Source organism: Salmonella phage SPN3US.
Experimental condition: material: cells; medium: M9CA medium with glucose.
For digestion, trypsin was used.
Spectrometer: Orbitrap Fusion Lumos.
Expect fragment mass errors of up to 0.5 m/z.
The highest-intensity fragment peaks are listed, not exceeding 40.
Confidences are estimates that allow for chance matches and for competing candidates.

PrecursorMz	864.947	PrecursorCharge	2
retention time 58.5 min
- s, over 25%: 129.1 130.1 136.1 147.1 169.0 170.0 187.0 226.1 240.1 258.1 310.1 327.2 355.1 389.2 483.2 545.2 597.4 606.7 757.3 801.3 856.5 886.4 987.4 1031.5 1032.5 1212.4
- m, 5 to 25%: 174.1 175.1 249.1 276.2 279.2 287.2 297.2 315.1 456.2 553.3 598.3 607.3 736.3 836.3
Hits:
1) KPAADNTPVVEW[Dioxidation]LEK (0.90)
Modifications: dioxidation on W12 | Calculated mass: 1727.8730 Da | Intensity explained: 25% | Backbone bonds with an ion: 10 of 14 | From protein: Uncharacterized protein (SPN3US_0060, G5DEF3) | Position in protein: 139-153 | Observed mass: 1727.879 Da
Peak annotations:
y1 +K: 147.1
y2 +E: 276.2
y3 +L: 389.2
y4 +W[Dioxidation]: 607.3
y5 +E: 736.3
y8 +PVV: 1031.5
b2 +KP: 226.1
b3 +A: 297.2
b5 +AD: 483.2
b6 +N: 597.4
y1-H2O: 129.1
b3-H2O: 279.2